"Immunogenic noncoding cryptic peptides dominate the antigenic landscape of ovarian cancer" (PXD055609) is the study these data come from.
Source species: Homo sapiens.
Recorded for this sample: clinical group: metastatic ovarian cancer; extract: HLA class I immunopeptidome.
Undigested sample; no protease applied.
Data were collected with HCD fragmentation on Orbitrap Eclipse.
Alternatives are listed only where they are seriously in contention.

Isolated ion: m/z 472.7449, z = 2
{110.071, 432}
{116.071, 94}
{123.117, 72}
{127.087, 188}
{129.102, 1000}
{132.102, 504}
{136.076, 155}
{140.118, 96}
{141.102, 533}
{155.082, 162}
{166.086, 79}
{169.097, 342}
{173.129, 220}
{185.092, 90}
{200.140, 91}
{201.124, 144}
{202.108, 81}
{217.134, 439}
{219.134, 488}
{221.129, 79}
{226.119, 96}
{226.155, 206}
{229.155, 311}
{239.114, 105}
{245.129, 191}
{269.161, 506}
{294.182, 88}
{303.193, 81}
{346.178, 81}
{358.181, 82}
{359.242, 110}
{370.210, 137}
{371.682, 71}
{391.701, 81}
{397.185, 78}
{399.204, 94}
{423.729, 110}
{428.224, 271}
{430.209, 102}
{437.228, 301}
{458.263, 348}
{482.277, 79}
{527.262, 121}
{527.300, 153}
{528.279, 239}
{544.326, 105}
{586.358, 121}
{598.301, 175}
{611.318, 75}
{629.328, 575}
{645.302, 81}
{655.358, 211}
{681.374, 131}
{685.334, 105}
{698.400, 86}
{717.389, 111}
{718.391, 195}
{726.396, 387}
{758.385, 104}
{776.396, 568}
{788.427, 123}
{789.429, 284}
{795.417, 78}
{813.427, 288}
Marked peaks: 132.102 = y1 +L | 269.161 = y2 +H | 370.210 = y3 +T | 221.129 = y4(2+) +A | 528.279 = y5 +S | 629.328 = y6 +T | 776.396 = y7 +F | 437.228 = y8(2+) +P | 169.097 = b2 +AP | 611.318 = y6-H2O | 758.385 = y7-H2O | 428.224 = y8-H2O(2+) | 399.204 = b4-H2O | 141.102 = a2 | 346.178 = internal PFT | 397.185 = internal SATH | 110.071 = imm. H
Suggested sequence: APFTSATHL, high
PTMs: none; Molecular formula: C43H65N11O13; Calculated mass: 943.4763 Da; Mass error: -1.1 ppm; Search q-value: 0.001; Measured neutral mass: 943.475 Da; Stretches of unproven order: none
Further peaks fit a co-eluting peptide: KPPGFQASL [z=2] - 219.134 = y2 | 226.155 = b2 | 527.300 = b5 | 655.358 = b6 | 726.396 = b7 | 813.427 = b8